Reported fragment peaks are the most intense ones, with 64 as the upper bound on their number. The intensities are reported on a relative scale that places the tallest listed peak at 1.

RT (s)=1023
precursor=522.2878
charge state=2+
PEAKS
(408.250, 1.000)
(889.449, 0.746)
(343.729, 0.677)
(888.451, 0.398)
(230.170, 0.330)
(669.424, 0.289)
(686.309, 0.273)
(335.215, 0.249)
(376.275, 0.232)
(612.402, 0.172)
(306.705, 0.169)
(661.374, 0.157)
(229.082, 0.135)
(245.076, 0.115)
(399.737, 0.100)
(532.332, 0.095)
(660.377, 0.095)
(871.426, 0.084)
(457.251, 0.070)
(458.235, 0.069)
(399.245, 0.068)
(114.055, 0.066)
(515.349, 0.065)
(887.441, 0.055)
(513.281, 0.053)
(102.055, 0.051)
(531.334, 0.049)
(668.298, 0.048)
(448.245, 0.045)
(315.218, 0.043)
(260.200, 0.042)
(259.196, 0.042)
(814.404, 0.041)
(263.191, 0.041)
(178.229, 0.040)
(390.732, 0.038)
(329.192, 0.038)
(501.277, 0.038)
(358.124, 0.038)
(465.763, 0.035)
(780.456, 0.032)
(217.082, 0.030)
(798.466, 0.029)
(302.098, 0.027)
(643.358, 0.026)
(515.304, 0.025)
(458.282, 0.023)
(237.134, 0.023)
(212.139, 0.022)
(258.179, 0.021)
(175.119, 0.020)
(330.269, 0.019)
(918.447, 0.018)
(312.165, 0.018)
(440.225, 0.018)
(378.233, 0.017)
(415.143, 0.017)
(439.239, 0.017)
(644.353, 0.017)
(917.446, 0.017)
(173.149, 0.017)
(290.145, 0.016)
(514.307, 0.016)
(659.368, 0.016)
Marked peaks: 408.250 -> y5²⁺, 343.729 -> y4²⁺, 230.170 -> whole tag, 669.424 -> y4-NH3, 335.215 -> y4-NH3²⁺, 376.275 -> y1, 612.402 -> y3-NH3, 229.082 -> b2, 245.076 -> int. DE, 399.737 -> y5-NH3²⁺, 457.251 -> y6-NH3²⁺, 399.245 -> y5-H2O²⁺, 114.055 -> b1, 515.349 -> y2-NH3, 513.281 -> p-H2O²⁺, 102.055 -> imm(E), 668.298 -> b6, 358.124 -> b3, 465.763 -> y6²⁺, 217.082 -> int. DE-CO, 798.466 -> y5-NH3, 302.098 -> int. DEG, 440.225 -> int. EGPR, 415.143 -> b4
Possible peptides:
* [Acetyl]-ADEGPRK[TMT6plex], 95%
PTMs: acetylation on the N-terminus and a TMT 6/10/11-plex tag on K7
Precursor error: +0.0 ppm
Share of listed intensity explained: 57%
Taxon: Rattus norvegicus

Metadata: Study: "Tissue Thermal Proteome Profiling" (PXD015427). Derived from Rattus norvegicus. Thermal proteome profiling is applied to tissues from animals dosed with the histone deacetylase inhibitor panobinostat, and to whole blood, to map proteome-wide thermal stability and organ-specific target and off-target engagement. Samples heated across a temperature range are multiplexed with TMT10 labels, so each run holds several temperature points. The proteins underwent trypsin digestion. Spectra were recorded on Q Exactive using HCD fragmentation.